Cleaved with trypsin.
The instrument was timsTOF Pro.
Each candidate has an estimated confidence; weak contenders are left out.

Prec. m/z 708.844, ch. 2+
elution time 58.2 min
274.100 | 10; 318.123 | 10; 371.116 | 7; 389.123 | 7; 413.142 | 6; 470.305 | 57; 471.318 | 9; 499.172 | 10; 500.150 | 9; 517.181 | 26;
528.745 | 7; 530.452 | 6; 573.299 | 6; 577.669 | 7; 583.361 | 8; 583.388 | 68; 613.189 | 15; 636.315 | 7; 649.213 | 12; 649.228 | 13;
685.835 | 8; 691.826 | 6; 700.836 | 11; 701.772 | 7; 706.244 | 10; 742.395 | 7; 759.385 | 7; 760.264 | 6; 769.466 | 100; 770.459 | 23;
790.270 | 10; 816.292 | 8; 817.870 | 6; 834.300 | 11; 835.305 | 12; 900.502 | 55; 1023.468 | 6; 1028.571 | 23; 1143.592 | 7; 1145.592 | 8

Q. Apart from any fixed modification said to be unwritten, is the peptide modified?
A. Nope.

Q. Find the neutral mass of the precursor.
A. (m/z − 1.00728) × 2 = 1415.673 Da.

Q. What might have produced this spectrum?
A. DGTDQMWLPVVR, 99%

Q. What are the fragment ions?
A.
| m/z | ion |
|---|---|
| 769.466 | y6 |
| 583.388 | y5 |
| 470.305 | y4 |
| 900.502 | y7 |
| 517.181 | b5 |
| 1028.571 | y8 |
| 834.300 | b7 |
| 318.123 | int. MW |
| 499.172 | b5-H2O |
| 274.100 | b3 |
| 500.150 | b5-NH3 |
| 816.292 | b7-H2O |
| 371.116 | b4-H2O |
| 1143.592 | y9 |
| 389.123 | b4 |

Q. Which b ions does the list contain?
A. b3, b4, b5 and b7.